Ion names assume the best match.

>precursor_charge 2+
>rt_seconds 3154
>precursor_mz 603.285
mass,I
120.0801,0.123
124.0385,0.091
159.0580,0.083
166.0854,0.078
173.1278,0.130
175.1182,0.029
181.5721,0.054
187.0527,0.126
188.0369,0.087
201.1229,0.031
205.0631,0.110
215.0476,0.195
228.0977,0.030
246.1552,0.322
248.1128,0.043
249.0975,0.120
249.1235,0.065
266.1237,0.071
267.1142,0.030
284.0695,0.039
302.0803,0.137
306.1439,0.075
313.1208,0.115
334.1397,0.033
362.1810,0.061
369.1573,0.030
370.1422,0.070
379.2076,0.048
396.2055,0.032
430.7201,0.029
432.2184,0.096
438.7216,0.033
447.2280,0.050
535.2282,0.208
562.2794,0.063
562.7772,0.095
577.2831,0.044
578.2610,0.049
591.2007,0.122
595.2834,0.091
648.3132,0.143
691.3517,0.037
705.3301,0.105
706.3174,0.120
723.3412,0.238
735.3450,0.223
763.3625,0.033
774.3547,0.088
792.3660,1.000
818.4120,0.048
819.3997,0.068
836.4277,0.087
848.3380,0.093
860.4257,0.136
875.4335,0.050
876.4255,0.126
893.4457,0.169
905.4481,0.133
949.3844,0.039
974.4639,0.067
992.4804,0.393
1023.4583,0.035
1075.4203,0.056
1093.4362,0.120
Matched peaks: 166.0854 y1 +F, 313.1208 y2 +M[Oxidation], 370.1422 y3 +G, 266.1237 b2 +QH, 379.2076 b3 +I, 595.2834 b5 +TD, 723.3412 b6 +Q, 836.4277 b7 +I, 893.4457 b8 +G, 447.2280 b8^2+, 249.1235 y2-CH4SO, 306.1439 y3-CH4SO, 763.3625 y7-CH4SO, 248.1128 b2-H2O, 249.0975 b2-NH3, 578.2610 b5-NH3, 705.3301 b6-H2O, 706.3174 b6-NH3, 818.4120 b7-H2O, 819.3997 b7-NH3, 875.4335 b8-H2O, 876.4255 b8-NH3, 1023.4583 b9-NH3, 120.0801 Imm-F
Top candidate: QHITDQIGM[Oxidation]F
Confidence: 0.99
Modifications: oxidation on M9; Elemental formula: C52H80N14O17S; Calculated monoisotopic mass: 1204.5547 Da; Explained intensity: 30%; Cleavages seen: 7 of 9; Taxon: Homo sapiens; Order taken from the database: Q1-H2, T4-D5

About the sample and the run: Sample from Homo sapiens. Proteolysis: chymotrypsin. Fragmentation: HCD; instrument: Orbitrap Eclipse.